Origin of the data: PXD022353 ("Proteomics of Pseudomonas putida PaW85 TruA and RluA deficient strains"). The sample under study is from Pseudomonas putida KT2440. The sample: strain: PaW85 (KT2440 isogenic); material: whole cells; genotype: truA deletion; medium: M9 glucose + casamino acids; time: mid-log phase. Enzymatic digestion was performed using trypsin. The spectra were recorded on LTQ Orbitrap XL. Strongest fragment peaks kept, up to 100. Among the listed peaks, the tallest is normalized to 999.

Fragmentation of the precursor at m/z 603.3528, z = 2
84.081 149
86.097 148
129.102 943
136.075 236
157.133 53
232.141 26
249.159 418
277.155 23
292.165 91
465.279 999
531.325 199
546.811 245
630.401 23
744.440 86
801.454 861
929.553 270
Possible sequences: {"LYKGNVTVVGR": 0.99}
Protein match: Argininosuccinate synthase (argG, P59604)
Residues: 347-357
Stretches of unproven order: T7-V9, G10-R11
What each peak is:
* 232.141 = y2
* 531.325 = y5
* 630.401 = y6
* 744.440 = y7
* 801.454 = y8
* 929.553 = y9
* 465.279 = y9(2+)
* 546.811 = y10(2+)
* 277.155 = b2
* 249.159 = a2
* 292.165 = internal YK
* 84.081 = Imm-K-17
* 86.097 = Imm-L/I
* 136.075 = Imm-Y